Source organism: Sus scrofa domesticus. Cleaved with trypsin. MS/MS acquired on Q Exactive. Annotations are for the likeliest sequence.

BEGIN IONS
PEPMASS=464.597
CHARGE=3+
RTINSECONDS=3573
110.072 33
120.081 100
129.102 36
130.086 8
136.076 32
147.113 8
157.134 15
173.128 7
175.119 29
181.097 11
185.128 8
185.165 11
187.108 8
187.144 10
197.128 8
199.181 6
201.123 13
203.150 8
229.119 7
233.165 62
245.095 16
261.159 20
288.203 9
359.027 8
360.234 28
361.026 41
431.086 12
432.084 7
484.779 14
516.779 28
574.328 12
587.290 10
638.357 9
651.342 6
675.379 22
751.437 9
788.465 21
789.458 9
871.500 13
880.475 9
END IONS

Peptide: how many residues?
Number of residues: 12.

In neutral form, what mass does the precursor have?
Multiplying (m/z − 1.00728) by 3 gives a neutral mass of 1390.769 Da.

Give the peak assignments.
120.081 immonium F | 233.165 a2 | 175.119 y1 | 360.234 b3 | 516.779 y9++ | 675.379 y6 | 788.465 y7 | 261.159 b2 | 245.095 int. PM[+15.9949] | 484.779 y9-CH4SO++ | 201.123 int. TV | 871.500 y8-CH4SO | 574.328 y5 | 197.128 int. VP | 173.128 int. TV-CO

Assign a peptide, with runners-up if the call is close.
FIVPM[+15.9949]LTVDGKR
Match probability: 0.99

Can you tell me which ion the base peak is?
The ion immonium F gives the peak at m/z 120.081; it corresponds to the immonium ion of phenylalanine.

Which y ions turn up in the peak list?
y1, y5, y6, y7 and y9.

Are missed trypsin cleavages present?
Missed after K11; count 1.

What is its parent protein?
Aldo-keto reductase family 1 member A1 (AKR1A1, P50578), residues 298 to 309 (not unique: other genes encoding it, 1).